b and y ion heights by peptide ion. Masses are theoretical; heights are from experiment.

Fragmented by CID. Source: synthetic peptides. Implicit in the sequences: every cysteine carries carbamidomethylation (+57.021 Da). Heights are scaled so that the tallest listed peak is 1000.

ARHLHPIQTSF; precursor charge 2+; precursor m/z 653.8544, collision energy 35
* 228.146/24 = b2
* 253.118/16 = y2
* 308.177/5 = b5^2+
* 354.166/7 = y3
* 356.704/16 = b6^2+
* 365.204/16 = b3
* 413.246/38 = b7^2+
* 415.214/4 = y7^2+
* 477.275/194 = b8^2+
* 478.288/167 = b4
* 482.225/62 = y4
* 527.799/123 = b9^2+
* 540.285/48 = y9^2+
* 571.315/140 = b10^2+
* 595.309/12 = y5
* 615.347/1000 = b5
* 618.336/23 = y10^2+
* 692.361/485 = y6
* 712.400/12 = b6
* 825.484/149 = b7
* 829.420/96 = y7
* 942.504/13 = y8
* 953.543/42 = b8
* 1054.590/7 = b9
* 1079.563/19 = y9
* 1141.623/2 = b10

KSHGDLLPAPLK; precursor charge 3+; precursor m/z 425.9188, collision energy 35
* 147.113/5 = y1
* 177.100/1 = b3^2+
* 179.128/1 = y3^2+
* 216.134/1 = b2
* 260.197/2 = y2
* 263.124/253 = b5^2+
* 263.173/253 = y5^2+
* 319.666/47 = b6^2+
* 319.715/47 = y6^2+
* 357.250/36 = y3
* 376.208/1000 = b7^2+
* 376.257/1000 = y7^2+
* 410.215/7 = b4
* 428.287/2 = y4
* 433.771/1 = y8^2+
* 460.253/8 = b9^2+
* 462.282/1 = y9^2+
* 508.780/8 = b10^2+
* 525.242/619 = b5
* 525.340/619 = y5
* 530.811/2 = y10^2+
* 565.322/14 = b11^2+
* 574.327/14 = y11^2+
* 638.326/46 = b6
* 638.424/46 = y6
* 751.410/90 = b7
* 751.508/90 = y7
* 866.535/1 = y8
* 919.500/1 = b9
* 923.556/1 = y9

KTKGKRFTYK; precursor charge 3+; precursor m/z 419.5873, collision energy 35
* 147.113/47 = y1
* 230.150/11 = b2
* 272.184/7 = b5^2+
* 279.650/85 = y4^2+
* 310.176/12 = y2
* 350.235/8 = b6^2+
* 357.700/25 = y5^2+
* 358.245/25 = b3
* 450.259/51 = y7^2+
* 474.293/25 = b8^2+
* 514.306/194 = y8^2+
* 543.361/11 = b5
* 555.825/486 = b9^2+
* 558.292/19 = y4
* 564.830/1000 = y9^2+
* 714.393/7 = y5
* 842.488/4 = y6
* 899.510/27 = y7
* 947.578/8 = b8

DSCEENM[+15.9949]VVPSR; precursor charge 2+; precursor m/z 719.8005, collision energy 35
* 203.066/1 = b2
* 262.151/8 = y2
* 359.204/1000 = y3
* 363.097/4 = b3
* 458.272/148 = y4
* 474.234/2 = y8^2+
* 492.139/8 = b4
* 538.756/1 = y9^2+
* 557.341/35 = y5
* 618.771/45 = y10^2+
* 621.182/15 = b5
* 662.287/23 = y11^2+
* 704.376/20 = y6
* 735.225/5 = b6
* 818.419/32 = y7
* 882.260/21 = b7
* 947.461/27 = y8
* 981.329/106 = b8
* 1076.504/16 = y9
* 1080.397/917 = b9
* 1177.450/7 = b10
* 1236.535/1 = y10
* 1264.482/12 = b11

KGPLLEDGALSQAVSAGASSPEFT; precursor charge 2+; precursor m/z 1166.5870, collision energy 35
* 396.177/17 = y3
* 396.261/17 = b4
* 493.229/559 = y4
* 509.345/30 = b5
* 580.261/161 = y5
* 605.327/10 = b12^2+
* 638.387/42 = b6
* 640.846/25 = b13^2+
* 667.293/67 = y6
* 690.380/11 = b14^2+
* 738.330/42 = y7
* 753.414/226 = b7
* 769.415/13 = b16^2+
* 795.352/224 = y8
* 810.436/30 = b8
* 833.444/35 = b18^2+
* 866.389/145 = y9
* 876.960/23 = b19^2+
* 881.473/116 = b9
* 920.476/39 = b20^2+
* 953.421/515 = y10
* 994.557/304 = b10
* 1033.524/153 = b22^2+
* 1052.490/130 = y11
* 1081.589/141 = b11
* 1107.058/254 = b23^2+
* 1123.527/129 = y12
* 1209.647/203 = b12
* 1251.585/58 = y13
* 1280.684/196 = b13
* 1338.617/120 = y14
* 1379.753/1000 = b14
* 1451.701/35 = y15
* 1466.785/219 = b15
* 1522.738/11 = y16
* 1537.822/479 = b16
* 1579.760/93 = y17
* 1594.844/94 = b17
* 1665.881/300 = b18
* 1694.787/25 = y18
* 1752.913/178 = b19
* 1823.829/53 = y19
* 1839.945/449 = b20
* 1936.913/9 = y20
* 1936.997/9 = b21

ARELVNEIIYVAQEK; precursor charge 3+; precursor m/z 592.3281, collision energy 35
* 228.146/17 = b2
* 235.640/2 = b4^2+
* 238.129/5 = y4^2+
* 276.155/59 = y2
* 285.174/2 = b5^2+
* 287.663/6 = y5^2+
* 342.195/10 = b6^2+
* 357.188/33 = b3
* 369.195/145 = y6^2+
* 404.214/324 = y3
* 406.717/171 = b7^2+
* 425.737/275 = y7^2+
* 463.259/779 = b8^2+
* 470.272/73 = b4
* 475.251/451 = y4
* 482.279/70 = y8^2+
* 519.801/1000 = b9^2+
* 546.800/12 = y9^2+
* 569.341/65 = b5
* 574.320/430 = y5
* 601.332/211 = b10^2+
* 603.822/14 = y10^2+
* 650.867/570 = b11^2+
* 683.383/21 = b6
* 686.385/619 = b12^2+
* 737.383/994 = y6
* 750.414/170 = b13^2+
* 774.419/7 = y13^2+
* 812.426/260 = b7
* 814.936/104 = b14^2+
* 850.467/663 = y7
* 852.470/51 = y14^2+
* 925.510/365 = b8
* 963.551/37 = y8
* 1038.594/144 = b9
* 1092.594/3 = y9
* 1201.658/18 = b10
* 1206.636/1 = y10
* 1300.726/3 = b11
* 1371.763/1 = b12

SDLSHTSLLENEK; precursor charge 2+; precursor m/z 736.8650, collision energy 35
* 276.155/39 = y2
* 316.150/17 = b3
* 321.148/2 = b6^2+
* 364.664/1 = b7^2+
* 373.208/35 = y6^2+
* 390.198/99 = y3
* 403.182/19 = b4
* 421.206/7 = b8^2+
* 467.248/15 = y8^2+
* 519.241/116 = y4
* 535.777/122 = y9^2+
* 540.241/88 = b5
* 542.269/8 = b10^2+
* 579.293/144 = y10^2+
* 599.291/10 = b11^2+
* 632.325/138 = y5
* 635.836/255 = y11^2+
* 641.289/148 = b6
* 663.812/19 = b12^2+
* 693.349/43 = y12^2+
* 728.321/1000 = b7
* 745.409/62 = y6
* 832.441/281 = y7
* 841.405/71 = b8
* 933.489/397 = y8
* 954.489/201 = b9
* 1070.548/142 = y9
* 1083.532/119 = b10
* 1157.580/91 = y10
* 1197.575/34 = b11
* 1270.664/7 = y11
* 1326.617/69 = b12

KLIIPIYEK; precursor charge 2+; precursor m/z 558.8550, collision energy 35
* 234.681/1 = b4^2+
* 242.186/89 = b2
* 276.155/25 = y2
* 276.655/25 = y4^2+
* 283.207/1 = b5^2+
* 325.181/4 = y5^2+
* 355.270/112 = b3
* 381.723/3 = y6^2+
* 421.281/7 = b7^2+
* 438.265/2 = y7^2+
* 439.219/79 = y3
* 468.354/317 = b4
* 485.802/4 = b8^2+
* 494.808/6 = y8^2+
* 552.303/3 = y4
* 565.407/6 = b5
* 649.356/870 = y5
* 678.491/62 = b6
* 762.440/484 = y6
* 841.555/63 = b7
* 875.524/1000 = y7
* 970.597/103 = b8
* 988.608/822 = y8